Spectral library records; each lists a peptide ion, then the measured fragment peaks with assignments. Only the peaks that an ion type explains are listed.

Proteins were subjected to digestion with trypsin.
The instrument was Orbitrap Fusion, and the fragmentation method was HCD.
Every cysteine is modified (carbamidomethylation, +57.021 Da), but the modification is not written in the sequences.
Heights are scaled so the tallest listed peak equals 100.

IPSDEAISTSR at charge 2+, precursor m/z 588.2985
<peaks>
531.756, 100 <y10²⁺>
965.453, 41 <y9>
175.119, 17 <y1>
878.419, 17 <y8>
450.229, 16 <y4>
763.392, 16 <y7>
1062.504, 13 <y10>
183.149, 11 <a2>
211.143, 10 <b2>
563.312, 10 <y5>
745.376, 9 <y7-H2O>
429.162, 9 <int(PSDE)>
616.342, 8 <y6-H2O>
272.161, 7 <int(AIS)>
254.150, 7 <int(AIS-H2O)>
634.350, 6 <y6>
948.433, 6 <y9-NH3>
522.753, 6 <y10-H2O²⁺>
</peaks>
Reliability: almost certain

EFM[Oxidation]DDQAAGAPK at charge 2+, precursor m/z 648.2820
<peaks>
244.165, 100 <y2>
872.410, 56 <y9>
406.143, 50 <b3-H2O>
249.123, 37 <a2>
372.224, 35 <y4>
443.260, 32 <y5>
514.298, 22 <y6>
757.385, 19 <y8>
642.356, 18 <y7>
129.102, 15 <y1-H2O>
1019.445, 15 <y10>
835.290, 13 <b7-H2O>
226.155, 12 <y2-H2O>
955.452, 11 <y10-CH4SO>
636.197, 10 <b5-H2O>
263.069, 10 <int(M[Oxidation]D)>
147.113, 10 <y1>
478.226, 10 <y10-CH4SO²⁺>
120.081, 10 <immonium F>
521.170, 8 <b4-H2O>
625.333, 8 <y7-NH3>
315.203, 7 <y3>
378.096, 7 <int(M[Oxidation]DD)>
510.226, 7 <y10²⁺>
277.118, 6 <b2>
764.257, 6 <b6-H2O>
259.107, 6 <b2-H2O>
854.401, 5 <y9-H2O>
855.389, 4 <y9-NH3>
244.093, 4 <int(DQ)>
130.086, 3 <y1-NH3>
424.152, 3 <b3>
226.118, 3 <int(GAP)>
502.218, 3 <y10-NH3²⁺ isotope>
506.155, 3 <int(M[Oxidation]DDQ)>
583.760, 3 <y11²⁺>
295.111, 3 <int(FM[Oxidation])>
501.713, 3 <y10-NH3²⁺>
430.158, 2 <int(DDQA)>
315.131, 2 <int(DQA)>
</peaks>
Reliability: almost certain

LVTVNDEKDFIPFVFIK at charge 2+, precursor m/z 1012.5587
<peaks>
750.453, 100 <y6>
407.265, 43 <y3>
1274.666, 36 <b11>
906.982, 30 <y15²⁺ isotope>
185.165, 29 <a2>
314.207, 26 <b3>
344.196, 26 <int(PFV)>
147.113, 23 <y1>
906.482, 23 <y15²⁺>
213.160, 22 <b2>
260.197, 21 <y2>
120.081, 20 <immonium F>
491.265, 17 <int(PFVF)>
296.196, 17 <b3-H2O>
395.264, 17 <b4-H2O>
1161.569, 16 <b10>
604.351, 16 <int(PFVFI)>
129.102, 15 <y1-H2O>
855.958, 14 <y14²⁺>
1003.552, 12 <precursor-H2O²⁺>
430.193, 12 <int(TVND)>
806.428, 12 <y13²⁺>
1125.633, 12 <y9>
1611.825, 9 <y13>
1497.785, 9 <y12>
1617.867, 9 <b14>
956.021, 9 <y16²⁺>
863.533, 8 <y7>
506.331, 7 <y4>
</peaks>
Reliability: almost certain

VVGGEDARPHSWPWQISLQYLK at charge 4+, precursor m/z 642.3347
<peaks>
171.149, 100 <a2>
864.519, 51 <y7>
751.433, 48 <y6>
199.144, 35 <b2>
992.581, 24 <y8>
159.092, 22 <immonium W>
638.357, 21 <y10²⁺>
284.140, 21 <int(WP)>
136.076, 20 <immonium Y>
412.198, 19 <int(PWQ)>
256.144, 17 <int(WP-CO)>
790.066, 17 <y20³⁺>
147.113, 16 <y1>
1276.714, 16 <y10 isotope>
423.260, 15 <y3>
129.102, 14 <y1-H2O>
1275.707, 13 <y10>
201.123, 13 <int(IS)>
975.547, 12 <y8-NH3>
851.911, 12 <b15²⁺>
551.320, 12 <y4>
629.847, 10 <y10-NH3²⁺>
1178.653, 10 <y9>
788.376, 10 <b14²⁺ isotope>
787.878, 8 <b14²⁺>
664.399, 7 <y5>
173.128, 7 <int(IS-CO)>
1291.610, 7 <b12>
646.310, 6 <b12²⁺>
130.086, 6 <y1-NH3>
260.197, 6 <y2>
329.182, 6 <int(QIS)>
1063.536, 6 <b19-H2O²⁺>
1105.532, 5 <b11>
685.830, 5 <b13-H2O²⁺>
784.389, 5 <b8>
492.246, 5 <int(SLQY)>
</peaks>
Reliability: almost certain